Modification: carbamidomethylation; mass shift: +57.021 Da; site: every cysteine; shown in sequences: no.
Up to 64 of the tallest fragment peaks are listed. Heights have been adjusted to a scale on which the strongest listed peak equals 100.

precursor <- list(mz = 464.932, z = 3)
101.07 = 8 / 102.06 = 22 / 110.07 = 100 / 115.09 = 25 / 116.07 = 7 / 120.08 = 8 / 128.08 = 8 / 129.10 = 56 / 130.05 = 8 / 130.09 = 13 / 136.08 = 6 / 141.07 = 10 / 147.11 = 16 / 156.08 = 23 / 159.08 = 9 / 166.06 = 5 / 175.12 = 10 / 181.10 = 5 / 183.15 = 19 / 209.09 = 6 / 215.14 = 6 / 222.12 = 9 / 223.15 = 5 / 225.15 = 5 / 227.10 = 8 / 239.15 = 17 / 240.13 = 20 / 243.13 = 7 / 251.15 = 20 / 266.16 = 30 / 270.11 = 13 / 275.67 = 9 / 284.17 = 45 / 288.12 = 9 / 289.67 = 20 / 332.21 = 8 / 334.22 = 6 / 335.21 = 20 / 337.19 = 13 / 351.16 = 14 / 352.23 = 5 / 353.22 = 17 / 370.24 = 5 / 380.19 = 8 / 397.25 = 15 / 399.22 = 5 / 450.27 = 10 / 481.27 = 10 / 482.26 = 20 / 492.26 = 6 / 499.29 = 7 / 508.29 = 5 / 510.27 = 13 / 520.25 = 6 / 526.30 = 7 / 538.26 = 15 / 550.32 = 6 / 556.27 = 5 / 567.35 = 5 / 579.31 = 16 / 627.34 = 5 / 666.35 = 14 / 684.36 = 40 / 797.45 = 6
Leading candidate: QKLEPLGTELHK
P(correct): 99%
Close rivals: none found
Modified residues: none; Monoisotopic mass: 1391.7773 Da; Matched intensity: 70%; Protein match: Apolipoprotein A-I (Apoa1, P04639); Residues: 140-151; Organism: Rattus norvegicus; Order not fixed by the main ion series: Q1-L3
Annotation:
101.07  a1
102.06  Imm-E
110.07  Imm-H
120.08  b2-H2O++
129.10  y1-H2O
130.09  y1-NH3
141.07  int GT-H2O
147.11  y1
159.08  int GT
209.09  int EP-H2O
215.14  int LE-CO
223.15  int LH-CO
227.10  int EP
239.15  b2-H2O
240.13  b2-NH3
243.13  int LE
251.15  int LH
266.16  y2-H2O
270.11  int GTE-H2O
284.17  y2
288.12  int GTE
289.67  b5-H2O++
352.23  b3-H2O
353.22  b3-NH3
370.24  b3
380.19  int ELH
397.25  y3
481.27  b4-H2O
482.26  b4-NH3
499.29  b4
508.29  y4-H2O
526.30  y4
579.31  b5-NH3
627.34  y5
666.35  y6-H2O
684.36  y6
797.45  y7

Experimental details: Sample source (organism): Rattus norvegicus. Sample conditions: method: nanoLC-MS/MS, data-dependent acquisition, label-free. Enzymatic digestion was performed using trypsin.